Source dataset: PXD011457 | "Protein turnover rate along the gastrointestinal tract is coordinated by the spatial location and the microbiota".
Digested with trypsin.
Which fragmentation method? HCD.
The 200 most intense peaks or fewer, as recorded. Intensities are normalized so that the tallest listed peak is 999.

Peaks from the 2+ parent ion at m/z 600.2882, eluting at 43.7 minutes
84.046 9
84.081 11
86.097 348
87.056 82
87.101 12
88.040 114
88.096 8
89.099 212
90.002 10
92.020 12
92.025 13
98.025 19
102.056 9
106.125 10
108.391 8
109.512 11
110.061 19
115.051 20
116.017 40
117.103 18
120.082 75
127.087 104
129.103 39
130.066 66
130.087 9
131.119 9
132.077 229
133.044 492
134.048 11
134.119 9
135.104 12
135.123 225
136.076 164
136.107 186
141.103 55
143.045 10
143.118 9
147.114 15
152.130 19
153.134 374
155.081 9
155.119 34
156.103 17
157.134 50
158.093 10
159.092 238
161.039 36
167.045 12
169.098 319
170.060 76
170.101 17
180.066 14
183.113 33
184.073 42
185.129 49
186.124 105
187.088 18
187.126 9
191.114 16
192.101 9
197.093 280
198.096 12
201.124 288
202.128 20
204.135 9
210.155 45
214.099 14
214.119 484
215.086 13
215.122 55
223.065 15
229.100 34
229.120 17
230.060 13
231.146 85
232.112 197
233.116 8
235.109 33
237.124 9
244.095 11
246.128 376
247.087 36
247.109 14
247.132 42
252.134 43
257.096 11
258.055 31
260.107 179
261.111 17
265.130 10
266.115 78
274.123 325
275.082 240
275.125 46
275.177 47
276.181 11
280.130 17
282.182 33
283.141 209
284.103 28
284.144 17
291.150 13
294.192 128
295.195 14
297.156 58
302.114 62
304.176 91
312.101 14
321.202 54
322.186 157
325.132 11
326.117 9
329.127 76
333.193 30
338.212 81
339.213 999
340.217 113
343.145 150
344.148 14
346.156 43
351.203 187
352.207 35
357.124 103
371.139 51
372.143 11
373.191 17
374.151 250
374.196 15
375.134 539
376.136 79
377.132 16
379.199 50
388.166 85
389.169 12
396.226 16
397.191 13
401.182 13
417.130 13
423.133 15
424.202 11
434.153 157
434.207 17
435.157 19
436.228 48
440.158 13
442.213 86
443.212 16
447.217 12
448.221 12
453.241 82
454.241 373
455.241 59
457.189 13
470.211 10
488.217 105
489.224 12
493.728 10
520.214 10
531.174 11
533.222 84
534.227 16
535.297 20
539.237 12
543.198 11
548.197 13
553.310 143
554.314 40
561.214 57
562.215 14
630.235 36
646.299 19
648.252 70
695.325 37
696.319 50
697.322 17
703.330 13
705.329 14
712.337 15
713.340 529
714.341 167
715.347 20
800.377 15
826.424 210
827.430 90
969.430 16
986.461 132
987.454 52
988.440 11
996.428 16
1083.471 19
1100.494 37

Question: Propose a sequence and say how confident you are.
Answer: VNC[Carbamidomethyl]IC[Carbamidomethyl]VDWK[Label:13C(6)] - firm

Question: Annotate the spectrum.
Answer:
339.213 y2
375.134 internal C[Carbamidomethyl]VD
713.340 y5
133.044 immonium C(cam)
214.119 b2
246.128 internal C[Carbamidomethyl]I-CO
153.134 y1
454.241 y3
86.097 immonium L/I
274.123 internal C[Carbamidomethyl]I
197.093 b2-NH3
374.151 b3
275.082 internal NC[Carbamidomethyl]
159.092 immonium W
135.123 y1-H2O
826.424 y6
232.112 internal C[Carbamidomethyl]V-CO
136.107 y1-NH3
260.107 internal C[Carbamidomethyl]V
714.341 y5 iso1
322.186 y2-NH3
434.153 internal C[Carbamidomethyl]IC[Carbamidomethyl]
553.310 y4
986.461 y7
88.040 immonium D
340.217 y2 iso1
186.124 a2
488.217 internal IC[Carbamidomethyl]VD
357.124 b3-NH3
827.430 y6 iso1
388.166 internal NC[Carbamidomethyl]I
533.222 internal C[Carbamidomethyl]IC[Carbamidomethyl]V
87.056 immonium N
376.136 internal C[Carbamidomethyl]VD iso1
302.114 internal DW
455.241 y3 iso1
561.214 internal C[Carbamidomethyl]VDW
215.122 b2 iso1
321.202 y2-H2O
696.319 y5-NH3
436.228 y3-H2O
275.125 internal C[Carbamidomethyl]I iso1
346.156 a3
247.132 internal C[Carbamidomethyl]I-CO iso1
554.314 y4 iso1
1100.494 y8
695.325 y5-H2O
630.235 b5-NH3
247.087 internal NC[Carbamidomethyl]-CO
535.297 y4-H2O
715.347 y5 iso2
1083.471 y8-NH3
435.157 internal C[Carbamidomethyl]IC[Carbamidomethyl] iso1
697.322 y5-NH3 iso1
373.191 internal IC[Carbamidomethyl]V
261.111 internal C[Carbamidomethyl]V iso1
969.430 y7-NH3
534.227 internal C[Carbamidomethyl]IC[Carbamidomethyl]V iso1
562.215 internal C[Carbamidomethyl]VDW iso1
548.197 internal NC[Carbamidomethyl]IC[Carbamidomethyl]
401.182 internal VDW
87.101 immonium L/I iso1
198.096 b2-NH3 iso1
389.169 internal NC[Carbamidomethyl]I iso1
489.224 internal IC[Carbamidomethyl]VD iso1
134.048 immonium C(cam) iso1
470.211 b4-NH3
493.728 y7 2+
187.126 a2 iso1
233.116 internal C[Carbamidomethyl]V-CO iso1

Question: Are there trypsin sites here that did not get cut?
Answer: It has none.

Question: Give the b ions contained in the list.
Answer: b2 and b3.

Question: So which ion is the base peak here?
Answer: At m/z 339.213 the ion is y2, which denotes the last 2 residues (WK), charge 1+.